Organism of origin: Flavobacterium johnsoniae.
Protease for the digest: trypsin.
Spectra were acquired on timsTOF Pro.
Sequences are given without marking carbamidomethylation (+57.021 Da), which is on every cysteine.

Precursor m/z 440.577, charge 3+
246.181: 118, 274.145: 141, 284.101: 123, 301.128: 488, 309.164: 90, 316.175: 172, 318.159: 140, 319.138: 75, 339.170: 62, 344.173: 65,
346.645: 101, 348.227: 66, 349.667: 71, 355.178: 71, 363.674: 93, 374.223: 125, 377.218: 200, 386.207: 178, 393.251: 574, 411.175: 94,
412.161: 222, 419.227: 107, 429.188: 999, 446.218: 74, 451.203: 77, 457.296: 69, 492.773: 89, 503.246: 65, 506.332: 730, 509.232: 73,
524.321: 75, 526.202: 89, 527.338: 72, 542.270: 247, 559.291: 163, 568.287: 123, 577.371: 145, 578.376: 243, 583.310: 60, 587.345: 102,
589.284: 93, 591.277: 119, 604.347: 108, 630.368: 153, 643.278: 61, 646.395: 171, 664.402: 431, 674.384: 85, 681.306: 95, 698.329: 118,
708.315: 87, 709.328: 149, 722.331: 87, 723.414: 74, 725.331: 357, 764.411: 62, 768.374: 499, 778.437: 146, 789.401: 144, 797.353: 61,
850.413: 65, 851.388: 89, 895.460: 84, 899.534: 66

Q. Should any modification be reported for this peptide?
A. The answer is no.

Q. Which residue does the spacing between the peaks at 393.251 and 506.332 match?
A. Difference 113.081, in line with leucine or isoleucine (L/I) (residue mass 113.084).

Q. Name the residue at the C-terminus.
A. Lysine [K].

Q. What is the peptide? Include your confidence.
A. YHQINSALFVK 99%

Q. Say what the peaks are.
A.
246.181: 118 y2, 274.145: 141 none, 284.101: 123 none, 301.128: 488 b2, 309.164: 90 none, 316.175: 172 none, 318.159: 140 none, 319.138: 75 none, 339.170: 62 none, 344.173: 65 none,
346.645: 101 none, 348.227: 66 none, 349.667: 71 none, 355.178: 71 none, 363.674: 93 none, 374.223: 125 none, 377.218: 200 none, 386.207: 178 none, 393.251: 574 y3, 411.175: 94 b3-18,
412.161: 222 b3-17, 419.227: 107 internal-SALF, 429.188: 999 b3, 446.218: 74 none, 451.203: 77 none, 457.296: 69 none, 492.773: 89 none, 503.246: 65 none, 506.332: 730 y4, 509.232: 73 none,
524.321: 75 none, 526.202: 89 none, 527.338: 72 none, 542.270: 247 b4, 559.291: 163 none, 568.287: 123 none, 577.371: 145 y5, 578.376: 243 none, 583.310: 60 none, 587.345: 102 none,
589.284: 93 none, 591.277: 119 none, 604.347: 108 none, 630.368: 153 none, 643.278: 61 none, 646.395: 171 y6-18, 664.402: 431 y6, 674.384: 85 none, 681.306: 95 none, 698.329: 118 none,
708.315: 87 none, 709.328: 149 none, 722.331: 87 none, 723.414: 74 none, 725.331: 357 b6-18, 764.411: 62 none, 768.374: 499 none, 778.437: 146 y7, 789.401: 144 none, 797.353: 61 b7-17,
850.413: 65 none, 851.388: 89 none, 895.460: 84 none, 899.534: 66 none